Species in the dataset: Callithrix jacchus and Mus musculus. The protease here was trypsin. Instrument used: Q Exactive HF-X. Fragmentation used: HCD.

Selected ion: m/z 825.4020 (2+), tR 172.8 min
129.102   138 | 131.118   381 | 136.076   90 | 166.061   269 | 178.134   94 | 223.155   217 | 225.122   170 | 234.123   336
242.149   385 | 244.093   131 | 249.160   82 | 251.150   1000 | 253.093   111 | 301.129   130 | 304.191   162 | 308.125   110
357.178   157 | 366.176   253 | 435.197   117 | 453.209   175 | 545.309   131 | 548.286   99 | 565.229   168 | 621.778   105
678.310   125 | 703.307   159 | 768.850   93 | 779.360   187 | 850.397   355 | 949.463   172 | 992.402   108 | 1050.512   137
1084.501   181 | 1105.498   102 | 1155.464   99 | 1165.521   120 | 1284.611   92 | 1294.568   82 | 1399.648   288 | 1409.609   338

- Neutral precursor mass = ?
  Neutral mass: 1648.789 Da; formula: (m/z − 1.00728) × 2.

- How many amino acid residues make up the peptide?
  A total of 14 residues.

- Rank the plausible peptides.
  LHDSISEEGHHYLI
Estimated confidence: confident, 99%

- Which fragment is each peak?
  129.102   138 n/a | 131.118   381 n/a | 136.076   90 immonium Y | 166.061   269 n/a | 178.134   94 n/a | 223.155   217 a2 | 225.122   170 n/a | 234.123   336 n/a
242.149   385 n/a | 244.093   131 n/a | 249.160   82 n/a | 251.150   1000 b2 | 253.093   111 internal HD | 301.129   130 internal HY | 304.191   162 n/a | 308.125   110 n/a
357.178   157 n/a | 366.176   253 b3 | 435.197   117 b4-H2O | 453.209   175 b4 | 545.309   131 y4 | 548.286   99 b5-H2O | 565.229   168 n/a | 621.778   105 b11^2
678.310   125 n/a | 703.307   159 b12^2 | 768.850   93 y13^2 | 779.360   187 n/a | 850.397   355 n/a | 949.463   172 n/a | 992.402   108 n/a | 1050.512   137 n/a
1084.501   181 y9 | 1105.498   102 b10 | 1155.464   99 n/a | 1165.521   120 n/a | 1284.611   92 y11 | 1294.568   82 n/a | 1399.648   288 y12 | 1409.609   338 n/a

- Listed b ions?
  b2, b3, b4, b10, b11 and b12.